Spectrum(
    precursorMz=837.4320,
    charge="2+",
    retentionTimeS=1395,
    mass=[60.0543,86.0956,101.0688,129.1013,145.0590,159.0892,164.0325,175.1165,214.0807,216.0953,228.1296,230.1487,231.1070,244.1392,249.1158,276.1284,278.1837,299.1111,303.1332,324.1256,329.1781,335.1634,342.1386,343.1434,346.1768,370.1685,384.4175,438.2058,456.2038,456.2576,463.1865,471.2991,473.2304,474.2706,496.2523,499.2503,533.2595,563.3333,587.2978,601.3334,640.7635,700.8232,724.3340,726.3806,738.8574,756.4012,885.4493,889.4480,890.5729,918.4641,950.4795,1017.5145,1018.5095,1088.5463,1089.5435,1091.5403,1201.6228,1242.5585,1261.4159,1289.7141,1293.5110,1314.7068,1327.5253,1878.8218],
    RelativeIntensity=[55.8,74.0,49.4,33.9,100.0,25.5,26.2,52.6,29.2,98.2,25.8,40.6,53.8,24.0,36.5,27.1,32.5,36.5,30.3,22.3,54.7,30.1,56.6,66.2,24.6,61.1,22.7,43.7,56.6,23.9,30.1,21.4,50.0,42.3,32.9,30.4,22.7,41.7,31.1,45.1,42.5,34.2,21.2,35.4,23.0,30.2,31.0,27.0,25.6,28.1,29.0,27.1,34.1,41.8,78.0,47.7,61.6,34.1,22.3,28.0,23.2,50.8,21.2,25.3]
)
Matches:
1) GSSQIIAQYYQFIR | 0.99
Molecular formula: C77H116N20O22
Precursor mass error: -4.7 ppm
Intensity explained: 35%
Precursor neutral mass: 1672.849 Da
Order not shown by the fragments: G1-S2, S3-Q4, Q11-I13
Fragment ions: imm L/I (86.0956); imm Q (101.0688); b2 (145.0590); y1 (175.1165); b3-H2O (214.0807); internal-SQI (329.1781); b4-H2O (342.1386); b5-NH3 (456.2038); b5 (473.2304); y4 (563.3333); y5 (726.3806); y12-H2O 2+ (756.4012); y6 (889.4480); y7 (1017.5145); y7 isotope (1018.5095); y8 (1088.5463); y9 (1201.6228); y10 (1314.7068)

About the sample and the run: Digested with trypsin. Acquisition instrument: 6540 Q-TOF LC/MS.